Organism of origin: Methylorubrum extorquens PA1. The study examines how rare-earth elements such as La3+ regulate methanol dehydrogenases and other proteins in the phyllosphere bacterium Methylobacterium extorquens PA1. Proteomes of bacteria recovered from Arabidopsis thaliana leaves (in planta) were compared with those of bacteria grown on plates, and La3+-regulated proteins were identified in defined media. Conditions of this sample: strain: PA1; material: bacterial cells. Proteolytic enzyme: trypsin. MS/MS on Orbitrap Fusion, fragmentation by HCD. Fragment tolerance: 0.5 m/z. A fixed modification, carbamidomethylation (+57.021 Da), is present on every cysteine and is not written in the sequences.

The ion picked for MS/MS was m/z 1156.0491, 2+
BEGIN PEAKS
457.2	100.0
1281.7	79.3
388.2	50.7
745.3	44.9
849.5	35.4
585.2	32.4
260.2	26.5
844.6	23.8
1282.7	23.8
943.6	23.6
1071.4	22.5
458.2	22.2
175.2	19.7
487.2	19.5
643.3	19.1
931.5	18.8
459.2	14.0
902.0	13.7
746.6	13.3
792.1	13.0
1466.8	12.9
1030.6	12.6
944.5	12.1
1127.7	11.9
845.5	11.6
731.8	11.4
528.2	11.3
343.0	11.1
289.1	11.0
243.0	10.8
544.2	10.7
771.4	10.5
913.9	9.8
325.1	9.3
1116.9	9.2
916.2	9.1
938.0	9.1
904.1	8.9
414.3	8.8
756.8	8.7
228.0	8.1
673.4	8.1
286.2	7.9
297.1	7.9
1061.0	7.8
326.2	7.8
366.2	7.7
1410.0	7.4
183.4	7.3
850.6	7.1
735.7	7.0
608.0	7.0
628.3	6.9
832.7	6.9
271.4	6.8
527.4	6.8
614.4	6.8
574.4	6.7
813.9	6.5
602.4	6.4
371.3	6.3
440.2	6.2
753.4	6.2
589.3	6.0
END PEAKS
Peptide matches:
#1 VCQVDAGDGQPLQVVCGAPNAR - 99%
Modified residues: only the fixed ones
Mass error: -0.4 ppm
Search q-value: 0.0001
What each peak is: 175.2 is y1, 260.2 is b2, 371.3 is b3-NH3, 388.2 is b3, 440.2 is y4-NH3, 457.2 is y4, 458.2 is y4 iso1, 487.2 is b4, 528.2 is y5, 574.4 is a5, 585.2 is y6, 602.4 is b5, 673.4 is b6, 745.3 is y7, 844.6 is y8, 904.1 is y18-H2O²⁺, 943.6 is y9, 944.5 is y9 iso1, 1030.6 is b10, 1071.4 is y10, 1127.7 is b11, 1281.7 is y12, 1282.7 is y12 iso1, 1410.0 is y13, 1466.8 is y14